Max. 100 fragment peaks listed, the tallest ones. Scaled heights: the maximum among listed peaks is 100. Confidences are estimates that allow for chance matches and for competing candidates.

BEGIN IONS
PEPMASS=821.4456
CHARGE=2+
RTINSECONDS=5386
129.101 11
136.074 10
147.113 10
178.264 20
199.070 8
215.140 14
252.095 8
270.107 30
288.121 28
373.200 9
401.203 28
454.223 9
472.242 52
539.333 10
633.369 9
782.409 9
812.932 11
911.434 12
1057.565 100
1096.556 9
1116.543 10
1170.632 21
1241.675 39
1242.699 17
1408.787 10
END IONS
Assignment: [+42.0106]-SSAIAIPTHLYGLEK
P(correct): 40%
Precursor neutral mass: 1640.877 Da
Marked peaks:
y1-H2O 129.101
imm(Y) 136.074
y1 147.113
b2-H2O 199.070
b3-H2O 270.107
b3 288.121
b4 401.203
b5-H2O 454.223
b5 472.242
prec-NH3 2+ 812.932
y9 1057.565
y10 1170.632
y11 1241.675
y13-NH3 1408.787

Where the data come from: Conditions of this sample: organism: Saccharomyces cerevisiae. Proteolysis: trypsin. Fragmentation method: HCD.